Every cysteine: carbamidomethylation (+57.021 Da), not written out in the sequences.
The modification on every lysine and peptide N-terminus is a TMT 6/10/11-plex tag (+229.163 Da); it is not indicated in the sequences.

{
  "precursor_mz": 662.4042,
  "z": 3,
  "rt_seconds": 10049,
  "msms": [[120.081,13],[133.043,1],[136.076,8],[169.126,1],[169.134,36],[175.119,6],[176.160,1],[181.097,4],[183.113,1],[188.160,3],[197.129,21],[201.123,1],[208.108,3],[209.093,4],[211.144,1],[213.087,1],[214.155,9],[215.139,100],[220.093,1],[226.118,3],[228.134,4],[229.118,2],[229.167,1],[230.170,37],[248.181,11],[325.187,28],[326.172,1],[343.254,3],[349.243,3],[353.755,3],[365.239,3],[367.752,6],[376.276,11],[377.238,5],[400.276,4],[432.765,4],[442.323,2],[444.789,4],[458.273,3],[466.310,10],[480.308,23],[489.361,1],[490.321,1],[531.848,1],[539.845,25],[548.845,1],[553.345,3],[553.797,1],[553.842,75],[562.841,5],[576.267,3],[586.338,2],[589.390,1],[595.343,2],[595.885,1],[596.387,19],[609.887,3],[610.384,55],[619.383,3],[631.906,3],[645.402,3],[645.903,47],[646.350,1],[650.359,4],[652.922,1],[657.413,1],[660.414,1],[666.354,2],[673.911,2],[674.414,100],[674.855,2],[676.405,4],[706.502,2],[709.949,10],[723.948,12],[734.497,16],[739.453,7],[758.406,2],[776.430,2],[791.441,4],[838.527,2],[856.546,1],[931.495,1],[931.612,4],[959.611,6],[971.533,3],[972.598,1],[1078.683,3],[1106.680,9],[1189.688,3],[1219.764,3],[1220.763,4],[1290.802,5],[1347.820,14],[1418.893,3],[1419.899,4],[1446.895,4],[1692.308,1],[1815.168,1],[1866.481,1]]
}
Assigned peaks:
- imm F, 120.081
- y2-H2O, 197.129
- y2, 215.139
- int QP, 226.118
- int VQ, 228.134
- cleaved tag, 230.170
- y3-H2O, 325.187
- y3-NH3, 326.172
- a1, 349.243
- b2++, 367.752
- b1, 377.238
- b4++, 444.789
- b5++, 480.308
- b6++, 553.842
- b7++, 610.384
- b8++, 645.903
- b9++, 674.414
- a2, 706.502
- b10++, 723.948
- b2, 734.497
- a5, 931.612
- b5, 959.611
- a6, 1078.683
- b6, 1106.680
- b7, 1219.764
- b7 13C, 1220.763
- b8, 1290.802
- b9, 1347.820
- a10, 1418.893
- a10 13C, 1419.899
- b10, 1446.895
Assignment: FKPGAFIAGVPVQPV
ID confidence: 0.99
Alternatives: n/a
Molecular formula: C91[13C]8H155N19[15N]2O21 | Calculated monoisotopic mass: 1984.1915 Da | Share of listed intensity explained: 69% | Protein match: Lysophospholipid acyltransferase LPCAT4 (LPCAT4, Q643R3) | Position in protein: 215-229 | Species: Homo sapiens | Measured neutral mass: 1984.191 Da | Peptide ends: one end was not made by the enzyme

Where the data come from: The sample originates from Homo sapiens. Sample conditions: material: lung tissue; clinical group: never-smoker lung adenocarcinoma without EGFR or ALK alteration; extract: tryptic peptides, high-pH reversed-phase fraction, global proteome; fraction: 7. Proteins were digested with trypsin. The instrument was Q Exactive, and the fragmentation method was HCD.